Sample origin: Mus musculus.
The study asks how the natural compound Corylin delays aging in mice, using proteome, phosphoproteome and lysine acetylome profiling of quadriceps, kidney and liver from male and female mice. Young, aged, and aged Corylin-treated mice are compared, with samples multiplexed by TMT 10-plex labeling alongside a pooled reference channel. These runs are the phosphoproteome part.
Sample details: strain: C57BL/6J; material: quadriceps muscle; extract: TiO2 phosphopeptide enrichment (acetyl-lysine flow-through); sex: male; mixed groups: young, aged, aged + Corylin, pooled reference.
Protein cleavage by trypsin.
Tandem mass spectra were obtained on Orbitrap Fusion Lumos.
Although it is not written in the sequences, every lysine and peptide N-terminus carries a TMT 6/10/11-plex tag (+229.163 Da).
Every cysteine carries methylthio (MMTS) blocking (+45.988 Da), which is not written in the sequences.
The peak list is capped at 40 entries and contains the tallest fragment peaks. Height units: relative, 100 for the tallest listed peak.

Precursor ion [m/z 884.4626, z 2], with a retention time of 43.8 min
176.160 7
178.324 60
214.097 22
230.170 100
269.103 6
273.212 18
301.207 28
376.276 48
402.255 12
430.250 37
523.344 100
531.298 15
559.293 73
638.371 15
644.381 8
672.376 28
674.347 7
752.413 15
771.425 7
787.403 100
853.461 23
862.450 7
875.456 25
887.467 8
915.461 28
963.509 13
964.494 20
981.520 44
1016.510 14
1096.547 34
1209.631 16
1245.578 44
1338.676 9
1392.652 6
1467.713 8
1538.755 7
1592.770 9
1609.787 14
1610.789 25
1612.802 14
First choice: AQ[Deamidated]EIDQTNDFK
Confidence in the match: confident, 99%
Other contenders: n/a
Formula: C71[13C]8H124N16[15N]2O27
Monoisotopic mass: 1766.9092 Da
Explained intensity: 83%
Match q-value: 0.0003
Protein: Isovaleryl-CoA dehydrogenase, mitochondrial (Ivd, Q9JHI5)
Protein positions: 66-76
Protein's organism: Mus musculus
Observed mass: 1766.911 Da
Order not shown by the fragments: none
Ions assigned:
230.17: intact tag
273.21: a1
301.21: b1
376.28: y1
402.26: a2
430.25: b2
523.34: y2
531.30: a3
559.29: b3
638.37: y3
644.38: a4
672.38: b4
752.41: y4
787.40: b5
853.46: y5
875.46: precursor-H2O++
887.47: a6
915.46: b6
963.51: y6-H2O
964.49: y6-NH3
981.52: y6
1016.51: b7
1096.55: y7
1209.63: y8
1245.58: b9
1338.68: y9
1392.65: b10
1467.71: y10